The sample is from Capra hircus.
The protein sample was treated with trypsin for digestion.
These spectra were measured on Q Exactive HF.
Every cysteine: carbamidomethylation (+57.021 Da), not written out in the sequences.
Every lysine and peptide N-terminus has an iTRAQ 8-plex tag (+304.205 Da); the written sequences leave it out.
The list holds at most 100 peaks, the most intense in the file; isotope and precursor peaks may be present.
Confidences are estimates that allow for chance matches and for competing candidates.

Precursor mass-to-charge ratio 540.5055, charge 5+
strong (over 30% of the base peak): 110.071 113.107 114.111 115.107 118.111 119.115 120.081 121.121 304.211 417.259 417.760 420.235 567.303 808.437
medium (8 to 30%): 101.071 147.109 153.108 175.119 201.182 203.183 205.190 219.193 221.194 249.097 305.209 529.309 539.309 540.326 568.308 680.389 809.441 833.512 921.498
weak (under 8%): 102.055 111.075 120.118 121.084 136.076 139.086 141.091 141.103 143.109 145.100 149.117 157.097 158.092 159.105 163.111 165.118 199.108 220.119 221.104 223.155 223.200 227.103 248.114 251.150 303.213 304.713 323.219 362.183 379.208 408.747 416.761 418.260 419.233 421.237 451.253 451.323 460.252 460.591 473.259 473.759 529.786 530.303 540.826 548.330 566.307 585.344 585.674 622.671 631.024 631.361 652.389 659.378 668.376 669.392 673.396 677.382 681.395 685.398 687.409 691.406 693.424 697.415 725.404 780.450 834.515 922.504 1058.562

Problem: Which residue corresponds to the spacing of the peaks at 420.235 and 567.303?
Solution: The match is phenylalanine (F): gap 147.068, residue mass 147.068.

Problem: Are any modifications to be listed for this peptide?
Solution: No modifications to list.

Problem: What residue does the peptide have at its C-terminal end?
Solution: R = arginine.

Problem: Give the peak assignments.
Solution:
y1 +R	175.12
y2 2+ +K	304.21
y4 +PE	833.51
y4 2+	417.26
y9 3+	585.34
y10 3+ +H	631.02
b1 +D	420.24
b2 +F	567.30
b3 +I	680.39
b4 +Q	808.44
b5 2+ +H	473.26
b10 3+	622.67
y1-NH3	158.09
y4-NH3 2+	408.75
a3	652.39
a4	780.45
internal-PE-CO	199.11
internal-HL-CO	223.16
internal-PE	227.10
internal-HL	251.15
internal-IQH	379.21
internal-KD	548.33
imm(Q)	101.07
imm(E)	102.06
imm(H)	110.07
intact tag	305.21
tag reporter	113.11
tag reporter	114.11
tag reporter	115.11
tag reporter	118.11
tag reporter	119.12
tag reporter	120.12
tag reporter	121.12
imm(H) iso1	111.08
y2 2+ iso1	304.71
y4 2+ iso1	417.76
y4 2+ iso2	418.26
b1 iso1	421.24
b5 2+ iso1	473.76
b2 iso1	568.31
y9 3+ iso1	585.67
y10 3+ iso1	631.36
b3 iso1	681.40
b4 iso1	809.44
y4 iso1	834.52

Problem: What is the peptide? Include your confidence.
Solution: DFIQHLMEKDPEKR - 0.99

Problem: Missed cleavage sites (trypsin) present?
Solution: The chain stayed uncut after K9 and K13, which makes 2.

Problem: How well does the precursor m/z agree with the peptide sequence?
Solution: Computed m/z 540.5081, giving -4.8 ppm error.

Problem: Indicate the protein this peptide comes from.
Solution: calcium/calmodulin-dependent protein kinase (CAMK1, A0A452F3K8), residues 251 to 264.

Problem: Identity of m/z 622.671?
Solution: At m/z 622.671 the ion is b10 3+, which denotes the first 10 residues (DFIQHLMEKD), charge 3+.